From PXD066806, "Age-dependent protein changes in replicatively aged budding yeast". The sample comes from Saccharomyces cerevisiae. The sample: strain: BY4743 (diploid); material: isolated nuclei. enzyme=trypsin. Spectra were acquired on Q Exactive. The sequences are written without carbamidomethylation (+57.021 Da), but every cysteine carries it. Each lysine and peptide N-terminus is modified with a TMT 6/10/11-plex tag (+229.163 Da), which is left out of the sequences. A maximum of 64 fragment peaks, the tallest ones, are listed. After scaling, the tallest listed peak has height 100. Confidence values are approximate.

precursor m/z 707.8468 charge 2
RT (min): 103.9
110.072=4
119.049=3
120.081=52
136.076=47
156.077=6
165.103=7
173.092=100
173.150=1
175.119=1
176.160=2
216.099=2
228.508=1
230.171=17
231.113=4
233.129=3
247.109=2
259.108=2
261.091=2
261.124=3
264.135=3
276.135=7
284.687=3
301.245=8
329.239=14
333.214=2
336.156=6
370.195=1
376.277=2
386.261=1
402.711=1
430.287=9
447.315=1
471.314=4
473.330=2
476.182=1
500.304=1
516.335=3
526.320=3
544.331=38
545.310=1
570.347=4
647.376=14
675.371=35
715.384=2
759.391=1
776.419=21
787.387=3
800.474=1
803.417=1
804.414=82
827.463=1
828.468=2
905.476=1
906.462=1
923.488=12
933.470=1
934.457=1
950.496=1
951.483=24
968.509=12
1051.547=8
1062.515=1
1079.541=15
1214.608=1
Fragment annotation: y2 +PG (173.092), y3 +Y (336.156), b1 +V (329.239), b2 +T (430.287), b3 +N (544.331), b4 +M (675.371), b5 +E (804.414), b6 +F (951.483), b7 +Q (1079.541), b3-H2O (526.320), b5-NH3 (787.387), b6-H2O (933.470), b6-NH3 (934.457), b7-NH3 (1062.515), a1 (301.245), a3 (516.335), a4 (647.376), a5 (776.419), a6 (923.488), a7 (1051.547), TN internal (216.099), YP-CO internal (233.129), ME internal (261.091), YP internal (261.124), FQ internal (276.135), TNME internal (476.182), imm. F (120.081), imm. Y (136.076), tag ion (230.171)
Proposed peptide: VTNMEFQYPG, 0.99
Elemental formula: C61[13C]4H96N13[15N]O19S; Calculated monoisotopic mass: 1413.6801 Da; Intensity explained: 86%; Backbone bonds with an ion: 8 of 9; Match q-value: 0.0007; Measured neutral mass: 1413.679 Da; Order not fixed by the main ion series: P9-G10